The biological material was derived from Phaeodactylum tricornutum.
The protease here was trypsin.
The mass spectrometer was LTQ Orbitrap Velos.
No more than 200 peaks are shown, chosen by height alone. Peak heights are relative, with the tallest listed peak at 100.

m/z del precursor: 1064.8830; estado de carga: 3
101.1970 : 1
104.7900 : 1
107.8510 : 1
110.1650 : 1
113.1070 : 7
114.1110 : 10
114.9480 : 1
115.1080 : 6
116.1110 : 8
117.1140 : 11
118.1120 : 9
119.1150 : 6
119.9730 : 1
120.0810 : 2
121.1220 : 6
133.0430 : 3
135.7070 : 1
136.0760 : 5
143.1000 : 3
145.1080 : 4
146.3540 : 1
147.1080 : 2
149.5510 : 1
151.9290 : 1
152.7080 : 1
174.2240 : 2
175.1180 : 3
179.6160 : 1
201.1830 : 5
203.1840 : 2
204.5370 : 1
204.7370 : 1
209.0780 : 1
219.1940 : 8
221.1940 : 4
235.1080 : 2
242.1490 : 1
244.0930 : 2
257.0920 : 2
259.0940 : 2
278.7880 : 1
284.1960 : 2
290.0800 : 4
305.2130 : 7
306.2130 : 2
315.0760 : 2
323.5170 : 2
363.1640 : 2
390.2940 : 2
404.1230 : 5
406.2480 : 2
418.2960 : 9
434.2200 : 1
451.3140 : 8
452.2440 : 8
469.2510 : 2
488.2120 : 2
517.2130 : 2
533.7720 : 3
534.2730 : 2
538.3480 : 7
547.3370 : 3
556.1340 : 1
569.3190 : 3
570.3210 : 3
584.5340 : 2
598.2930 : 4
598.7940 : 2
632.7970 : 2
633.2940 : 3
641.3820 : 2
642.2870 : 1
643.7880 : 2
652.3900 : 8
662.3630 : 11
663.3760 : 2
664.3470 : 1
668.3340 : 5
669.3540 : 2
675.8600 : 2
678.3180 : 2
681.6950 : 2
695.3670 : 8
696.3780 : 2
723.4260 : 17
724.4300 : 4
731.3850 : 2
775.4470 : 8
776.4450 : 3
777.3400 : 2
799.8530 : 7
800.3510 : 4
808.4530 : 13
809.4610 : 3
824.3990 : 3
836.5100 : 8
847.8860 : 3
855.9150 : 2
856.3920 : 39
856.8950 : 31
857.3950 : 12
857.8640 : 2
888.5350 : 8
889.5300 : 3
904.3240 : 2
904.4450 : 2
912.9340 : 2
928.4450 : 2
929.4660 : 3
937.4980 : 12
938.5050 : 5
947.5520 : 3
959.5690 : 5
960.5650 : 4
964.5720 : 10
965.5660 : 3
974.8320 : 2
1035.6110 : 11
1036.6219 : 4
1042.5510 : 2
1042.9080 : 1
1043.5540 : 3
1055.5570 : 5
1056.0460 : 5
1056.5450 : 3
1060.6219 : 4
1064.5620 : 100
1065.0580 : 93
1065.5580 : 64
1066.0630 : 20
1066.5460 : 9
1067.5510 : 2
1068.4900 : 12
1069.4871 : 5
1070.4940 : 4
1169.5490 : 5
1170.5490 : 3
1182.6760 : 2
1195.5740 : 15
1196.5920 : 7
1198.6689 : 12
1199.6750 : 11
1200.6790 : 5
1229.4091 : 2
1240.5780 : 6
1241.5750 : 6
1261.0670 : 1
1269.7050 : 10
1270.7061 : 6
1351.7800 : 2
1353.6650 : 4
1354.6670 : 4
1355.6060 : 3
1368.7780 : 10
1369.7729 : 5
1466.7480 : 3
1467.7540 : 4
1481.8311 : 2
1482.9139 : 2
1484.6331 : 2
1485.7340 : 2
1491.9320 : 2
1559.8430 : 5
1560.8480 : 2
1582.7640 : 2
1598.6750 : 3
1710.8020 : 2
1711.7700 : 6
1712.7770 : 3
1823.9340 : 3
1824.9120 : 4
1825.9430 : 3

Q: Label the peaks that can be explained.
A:
mz,ion
113.1070,reporter ion
114.1110,reporter ion
115.1080,reporter ion
116.1110,reporter ion
117.1140,reporter ion
118.1120,reporter ion
119.1150,reporter ion
121.1220,reporter ion
133.0430,imm C(cam)
136.0760,imm Y
284.1960,internal IVA
305.2130,tag ion
306.2130,tag ion isotope
363.1640,internal YAQ
404.1230,internal C(+57.02)EN
451.3140,y1
452.2440,b1
538.3480,y2
652.3900,y3
695.3670,b4
723.4260,y4
724.4300,y4 isotope
808.4530,b5
809.4610,b5 isotope
836.5100,y5
937.4980,b6
938.5050,b6 isotope
947.5520,y6-NH3
964.5720,y6
1035.6110,y7
1036.6219,y7 isotope
1055.5570,y16-NH3^2
1066.5460,b7
1067.5510,b7 isotope
1195.5740,b8
1198.6689,y8
1199.6750,y8 isotope
1200.6790,y8 2nd isotope
1269.7050,y9
1270.7061,y9 isotope
1355.6060,b9
1368.7780,y10
1369.7729,y10 isotope
1481.8311,y11
1484.6331,b10
1598.6750,b11
1711.7700,b12
1712.7770,b12 isotope

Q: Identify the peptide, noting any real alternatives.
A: (+304.21)-M(+15.99)GSVLEEEC(+57.02)ENLIVAYAQLANSK(+304.21) (confidence 99%)

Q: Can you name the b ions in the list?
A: b1, b4, b5, b6, b7, b8, b9, b10, b11 and b12.

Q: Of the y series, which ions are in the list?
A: y1, y2, y3, y4, y5, y6, y7, y8, y9, y10 and y11.